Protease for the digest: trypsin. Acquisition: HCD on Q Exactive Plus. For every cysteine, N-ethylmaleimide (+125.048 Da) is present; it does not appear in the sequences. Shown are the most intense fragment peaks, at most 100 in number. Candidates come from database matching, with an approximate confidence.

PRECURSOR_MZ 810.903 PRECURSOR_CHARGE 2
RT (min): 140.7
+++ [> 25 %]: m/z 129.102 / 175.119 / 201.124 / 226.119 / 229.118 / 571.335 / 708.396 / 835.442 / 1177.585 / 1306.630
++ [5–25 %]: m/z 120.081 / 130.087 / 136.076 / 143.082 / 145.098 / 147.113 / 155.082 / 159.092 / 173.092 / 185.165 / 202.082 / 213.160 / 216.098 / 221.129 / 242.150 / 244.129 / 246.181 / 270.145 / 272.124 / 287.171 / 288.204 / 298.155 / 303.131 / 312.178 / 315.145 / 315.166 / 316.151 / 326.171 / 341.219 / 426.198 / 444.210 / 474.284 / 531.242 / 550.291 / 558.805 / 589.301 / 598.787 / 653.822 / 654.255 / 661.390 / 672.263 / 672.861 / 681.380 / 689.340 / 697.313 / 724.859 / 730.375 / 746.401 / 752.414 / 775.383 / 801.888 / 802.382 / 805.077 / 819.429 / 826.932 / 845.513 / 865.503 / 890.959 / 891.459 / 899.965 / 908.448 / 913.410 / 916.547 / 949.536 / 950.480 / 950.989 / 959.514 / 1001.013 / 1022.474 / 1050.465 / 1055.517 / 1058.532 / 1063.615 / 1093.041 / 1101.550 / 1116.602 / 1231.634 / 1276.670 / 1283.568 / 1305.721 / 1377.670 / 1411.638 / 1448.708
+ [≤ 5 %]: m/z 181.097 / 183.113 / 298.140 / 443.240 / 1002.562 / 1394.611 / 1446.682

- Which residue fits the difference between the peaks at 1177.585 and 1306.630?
  A gap of 129.045 fits glutamate (E), residue mass 129.043.

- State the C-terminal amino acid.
  Arginine, written R.

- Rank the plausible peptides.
  ATAAECLQHPWLR, 0.99

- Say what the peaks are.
  AA internal at 143.082, a2 at 145.098, b2-H2O at 155.082, imm. W at 159.092, b2 at 173.092, y1 at 175.119, b3-H2O at 226.119, LQ internal at 242.150, b3 at 244.129, AAE internal at 272.124, a4 at 287.171, y2 at 288.204, b4 at 315.166, b5-H2O at 426.198, b5 at 444.210, y3 at 474.284, y4 at 571.335, y8^2 at 589.301, y9^2 at 653.822, b6-H2O at 654.255, b6 at 672.263, y10^2 at 689.340, y5 at 708.396, y11^2 at 724.859, y12^2 at 775.383, precursor-H2O^2 at 801.888, precursor-NH3^2 at 802.382, y6-NH3 at 819.429, b8 at 913.410, y7 at 949.536, a9 at 1022.474, b9 at 1050.465, y8 at 1177.585, y9 at 1306.630, y10 at 1377.670, b12 at 1446.682, y11 at 1448.708